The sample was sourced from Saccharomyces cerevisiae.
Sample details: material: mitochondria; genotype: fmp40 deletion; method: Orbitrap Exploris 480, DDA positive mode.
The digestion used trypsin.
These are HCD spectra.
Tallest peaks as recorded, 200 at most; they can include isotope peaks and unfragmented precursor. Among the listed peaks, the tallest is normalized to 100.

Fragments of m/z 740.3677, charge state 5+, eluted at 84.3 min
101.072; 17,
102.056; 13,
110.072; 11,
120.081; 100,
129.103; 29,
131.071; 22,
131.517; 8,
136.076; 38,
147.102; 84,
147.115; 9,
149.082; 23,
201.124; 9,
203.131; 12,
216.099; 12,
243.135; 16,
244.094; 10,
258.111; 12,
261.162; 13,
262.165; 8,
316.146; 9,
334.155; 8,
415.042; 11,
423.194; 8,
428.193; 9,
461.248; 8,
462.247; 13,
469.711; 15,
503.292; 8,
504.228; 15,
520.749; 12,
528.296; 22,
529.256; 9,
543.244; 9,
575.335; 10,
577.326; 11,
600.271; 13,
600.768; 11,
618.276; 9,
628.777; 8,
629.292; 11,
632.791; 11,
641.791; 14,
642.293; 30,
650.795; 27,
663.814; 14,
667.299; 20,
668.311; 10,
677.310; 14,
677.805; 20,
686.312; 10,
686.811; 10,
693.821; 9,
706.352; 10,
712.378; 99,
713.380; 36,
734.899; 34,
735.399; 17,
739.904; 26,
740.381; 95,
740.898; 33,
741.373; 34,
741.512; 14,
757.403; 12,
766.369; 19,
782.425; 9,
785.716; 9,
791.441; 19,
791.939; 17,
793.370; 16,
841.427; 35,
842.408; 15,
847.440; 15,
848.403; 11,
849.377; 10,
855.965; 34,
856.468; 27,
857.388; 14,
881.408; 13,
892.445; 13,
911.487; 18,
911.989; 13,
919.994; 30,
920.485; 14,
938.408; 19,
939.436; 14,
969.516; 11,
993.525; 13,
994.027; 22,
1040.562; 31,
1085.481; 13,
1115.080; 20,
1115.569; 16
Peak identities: 528.296 (y5); 712.378 (y7); 841.427 (y8); 969.516 (y9); 1040.562 (y10); 577.326 (y11++); 461.248 (y13+++); 734.899 (y14++); 791.441 (y15++); 855.965 (y16++); 919.994 (y17++); 993.525 (y18++); 1115.080 (y20++); 504.228 (b4); 667.299 (b5); 334.155 (b5++); 766.369 (b6); 782.425 (y15-H2O++); 847.440 (y16-NH3++); 911.487 (y17-NH3++); 641.791 (b11-NH3++); 677.310 (b12-NH3++); 848.403 (b15-NH3++); 201.124 (internal LS); 216.099 (internal NT); 243.135 (internal EL); 244.094 (internal DQ); 258.111 (internal QE); 101.072 (immonium Q); 102.056 (immonium E); 110.072 (immonium H); 120.081 (immonium F); 136.076 (immonium Y); 677.805 (b12-NH3++ M+1); 713.380 (y7 M+1); 735.399 (y14++ M+1); 791.939 (y15++ M+1); 856.468 (y16++ M+1); 911.989 (y17-NH3++ M+1); 994.027 (y18++ M+1)
First choice: HHQTYVNGFNTAVDQFQELSDLLAKEPSPANAR
Confidence: 0.99
Elemental formula: C162H245N47O53; Calculated monoisotopic mass: 3696.7921 Da; Precursor error: +2.7 ppm; Explained intensity: 50%; Bonds covered: 16 of 32; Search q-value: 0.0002; Neutral mass: 3696.802 Da